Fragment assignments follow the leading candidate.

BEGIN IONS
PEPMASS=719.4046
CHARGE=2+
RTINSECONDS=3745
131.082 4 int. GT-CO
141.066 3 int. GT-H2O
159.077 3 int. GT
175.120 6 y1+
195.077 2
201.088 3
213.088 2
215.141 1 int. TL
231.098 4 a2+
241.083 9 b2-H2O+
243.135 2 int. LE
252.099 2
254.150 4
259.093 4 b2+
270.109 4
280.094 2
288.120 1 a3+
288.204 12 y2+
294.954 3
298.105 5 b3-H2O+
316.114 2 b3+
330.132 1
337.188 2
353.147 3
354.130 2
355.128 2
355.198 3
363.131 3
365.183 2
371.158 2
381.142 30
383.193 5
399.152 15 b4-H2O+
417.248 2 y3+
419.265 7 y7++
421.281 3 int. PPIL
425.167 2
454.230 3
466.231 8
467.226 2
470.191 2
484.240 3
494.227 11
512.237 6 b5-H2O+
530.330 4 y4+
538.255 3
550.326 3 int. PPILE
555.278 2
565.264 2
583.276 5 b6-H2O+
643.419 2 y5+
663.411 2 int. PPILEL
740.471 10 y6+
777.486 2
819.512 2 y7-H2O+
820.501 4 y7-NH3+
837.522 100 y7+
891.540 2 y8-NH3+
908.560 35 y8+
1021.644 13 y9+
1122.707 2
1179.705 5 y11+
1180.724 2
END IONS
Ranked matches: {"Q[+0.9840]EGTLAPPILELR": "near certain"}
Modified residues: deamidation on Q1; Chemical formula: C64H108N16O21; Calculated mass: 1436.7875 Da; Matched intensity: 70%; Cleavages seen: 11 of 12; Precursor neutral mass: 1436.795 Da; Stretches of unproven order: Q1-E2

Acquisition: The specimen is from Homo sapiens. These are HCD spectra.